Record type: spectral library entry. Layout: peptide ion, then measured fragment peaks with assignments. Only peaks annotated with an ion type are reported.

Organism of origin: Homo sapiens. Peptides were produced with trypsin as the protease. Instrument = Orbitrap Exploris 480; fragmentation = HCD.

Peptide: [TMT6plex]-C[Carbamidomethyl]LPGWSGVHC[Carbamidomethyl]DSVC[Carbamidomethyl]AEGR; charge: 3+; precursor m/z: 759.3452
110.07;100 <imm. H>
159.09;21 <imm. W>
175.12;14 <y1>
230.17;47 <intact tag>
232.14;27 <y2>
298.10;8 <internal HC[Carbamidomethyl]>
390.20;32 <b1>
503.28;43 <b2>
592.25;9 <y5>
595.74;18 <y10++>
657.36;21 <b4>
778.36;23 <y7>
843.43;8 <b5>
893.38;24 <y8>
987.49;25 <b7>
1053.41;35 <y9>
1058.57;10 <a8>
1086.55;13 <b8>
1190.48;13 <y10>
How sure: 99%

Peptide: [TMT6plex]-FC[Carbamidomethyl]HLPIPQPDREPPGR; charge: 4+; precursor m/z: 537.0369
110.07;65 <imm. H>
175.12;14 <y1>
183.15;35 <internal LP-CO>
198.12;8 <internal PQ-CO>
211.14;9 <internal LP>
226.12;23 <internal PQ>
230.17;20 <intact tag>
337.67;28 <b3++>
356.20;12 <y6++>
377.24;16 <b1>
394.21;7 <b4++>
409.22;5 <y4-NH3>
426.25;44 <y4>
462.24;15 <y8++>
509.27;16 <a2>
555.29;7 <y5>
566.28;9 <y10-NH3++>
574.79;100 <y10++>
631.34;9 <y11++>
646.33;26 <a3>
674.33;62 <b3>
679.86;87 <y12++>
723.34;7 <internal PQPDRE>
787.42;7 <b4>
906.45;33 <y8-NH3>
1131.55;12 <y10-NH3>
1148.58;6 <y10>
How sure: 99%